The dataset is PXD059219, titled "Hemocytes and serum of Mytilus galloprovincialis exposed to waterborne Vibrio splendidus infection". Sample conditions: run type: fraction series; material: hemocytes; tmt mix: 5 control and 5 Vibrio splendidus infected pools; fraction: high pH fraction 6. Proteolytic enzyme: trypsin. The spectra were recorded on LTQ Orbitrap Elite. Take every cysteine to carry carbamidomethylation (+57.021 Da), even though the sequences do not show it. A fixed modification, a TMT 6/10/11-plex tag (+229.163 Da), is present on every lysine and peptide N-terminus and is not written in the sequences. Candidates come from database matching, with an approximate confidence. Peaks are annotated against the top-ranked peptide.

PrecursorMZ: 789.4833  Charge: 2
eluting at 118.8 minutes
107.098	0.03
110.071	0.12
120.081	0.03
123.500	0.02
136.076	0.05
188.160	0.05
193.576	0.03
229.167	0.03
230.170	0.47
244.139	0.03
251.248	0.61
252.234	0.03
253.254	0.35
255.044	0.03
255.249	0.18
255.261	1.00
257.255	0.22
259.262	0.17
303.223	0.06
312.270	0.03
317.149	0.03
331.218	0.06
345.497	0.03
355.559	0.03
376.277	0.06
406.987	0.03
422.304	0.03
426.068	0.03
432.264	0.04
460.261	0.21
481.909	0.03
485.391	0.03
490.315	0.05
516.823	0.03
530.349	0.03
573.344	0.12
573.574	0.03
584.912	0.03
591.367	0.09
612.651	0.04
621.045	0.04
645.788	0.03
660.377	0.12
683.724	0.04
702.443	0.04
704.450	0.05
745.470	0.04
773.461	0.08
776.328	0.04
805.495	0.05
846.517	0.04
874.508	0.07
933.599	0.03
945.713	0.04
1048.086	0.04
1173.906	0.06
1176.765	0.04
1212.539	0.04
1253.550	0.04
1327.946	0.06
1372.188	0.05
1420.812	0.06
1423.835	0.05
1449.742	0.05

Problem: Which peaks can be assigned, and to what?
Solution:
230.170  cleaved tag
303.223  a1
331.218  b1
376.277  y1
432.264  a2
460.261  b2
490.315  y2
573.344  b3
591.367  y3
660.377  b4
704.450  y4
745.470  a5
773.461  b5
805.495  y5
846.517  a6
874.508  b6

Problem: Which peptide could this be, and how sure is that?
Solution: TEISLTLTNK
How sure: 99%